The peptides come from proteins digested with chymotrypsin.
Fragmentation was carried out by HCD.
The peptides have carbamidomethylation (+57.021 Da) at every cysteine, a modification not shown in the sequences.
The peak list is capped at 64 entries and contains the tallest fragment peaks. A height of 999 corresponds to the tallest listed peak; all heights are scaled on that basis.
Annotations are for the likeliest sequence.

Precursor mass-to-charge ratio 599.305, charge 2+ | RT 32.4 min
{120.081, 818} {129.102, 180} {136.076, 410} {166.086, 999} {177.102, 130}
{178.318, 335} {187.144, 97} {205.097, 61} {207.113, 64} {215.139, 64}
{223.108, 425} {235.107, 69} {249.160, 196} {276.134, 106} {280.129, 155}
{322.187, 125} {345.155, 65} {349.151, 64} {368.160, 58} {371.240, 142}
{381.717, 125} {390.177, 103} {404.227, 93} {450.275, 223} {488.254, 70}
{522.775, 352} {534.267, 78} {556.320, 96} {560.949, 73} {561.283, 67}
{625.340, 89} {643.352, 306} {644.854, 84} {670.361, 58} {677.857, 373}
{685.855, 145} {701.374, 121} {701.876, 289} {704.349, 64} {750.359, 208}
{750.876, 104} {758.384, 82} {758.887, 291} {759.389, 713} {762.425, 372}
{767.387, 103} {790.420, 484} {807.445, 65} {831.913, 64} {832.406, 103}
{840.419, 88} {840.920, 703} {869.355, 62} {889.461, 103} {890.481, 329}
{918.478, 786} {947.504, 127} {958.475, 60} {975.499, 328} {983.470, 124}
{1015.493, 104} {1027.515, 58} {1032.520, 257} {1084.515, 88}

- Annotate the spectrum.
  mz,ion
166.086,y1
223.108,y2
280.129,y3
983.470,y9
1084.515,y10
215.139,b2
371.240,b3
556.320,b5
643.352,b6
790.420,b7
918.478,b8
975.499,b9
488.254,b9++
1032.520,b10
205.097,y2-H2O
390.177,y4-H2O
625.340,b6-H2O
958.475,b9-NH3
1015.493,b10-NH3
187.144,a2
762.425,a7
890.481,a8
947.504,a9
207.113,internal SF-CO
235.107,internal SF
276.134,internal FQ
120.081,F immonium

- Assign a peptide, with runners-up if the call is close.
  LTRQGSFQGGF
ID confidence: high

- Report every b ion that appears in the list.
  b2, b3, b5, b6, b7, b8, b9 and b10.

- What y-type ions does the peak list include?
  y1, y2, y3, y9 and y10.

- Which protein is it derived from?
  Complement C4-A (C4A, P0C0L4), residues 1289 to 1299; the same sequence is also encoded elsewhere (other genes: 1).